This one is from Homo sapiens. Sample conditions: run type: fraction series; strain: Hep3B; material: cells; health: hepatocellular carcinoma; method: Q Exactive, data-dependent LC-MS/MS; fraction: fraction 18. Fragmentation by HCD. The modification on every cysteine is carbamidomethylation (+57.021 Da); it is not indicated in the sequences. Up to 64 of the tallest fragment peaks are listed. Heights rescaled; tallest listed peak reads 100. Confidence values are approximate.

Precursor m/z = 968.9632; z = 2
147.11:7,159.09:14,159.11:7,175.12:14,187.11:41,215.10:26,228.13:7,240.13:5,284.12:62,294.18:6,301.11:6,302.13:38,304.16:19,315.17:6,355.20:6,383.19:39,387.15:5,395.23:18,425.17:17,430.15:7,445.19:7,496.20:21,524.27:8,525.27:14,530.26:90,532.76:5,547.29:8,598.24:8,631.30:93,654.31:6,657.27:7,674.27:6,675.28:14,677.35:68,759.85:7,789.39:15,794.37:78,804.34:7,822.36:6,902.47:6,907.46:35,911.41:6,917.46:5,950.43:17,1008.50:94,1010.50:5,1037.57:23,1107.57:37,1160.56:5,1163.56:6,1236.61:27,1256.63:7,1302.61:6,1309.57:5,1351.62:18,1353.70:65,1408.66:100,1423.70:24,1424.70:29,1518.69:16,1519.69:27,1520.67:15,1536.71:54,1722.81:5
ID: DVSVQGDEVTLYTPEER
Match probability: 99%
Other possibilities: none
Mods: none
Chemical formula: C82H129N21O33
Monoisotopic mass: 1935.9062 Da
Species: Homo sapiens
Peak identities: y1 175.12, y2 304.16, y4 530.26, y5 631.30, y6 794.37, y7 907.46, y8 1008.50, y9 1107.57, y10 1236.61, y12 1408.66, y13 1536.71, y15 1722.81, b2 215.10, b3 302.13, y13-H2O 1518.69, y13-NH3 1519.69, y13-H2O++ 759.85, b3-H2O 284.12, b4-H2O 383.19, b9-H2O 911.41, a2 187.11, int(VQ) 228.13, int(QGD) 301.11, int(SVQ) 315.17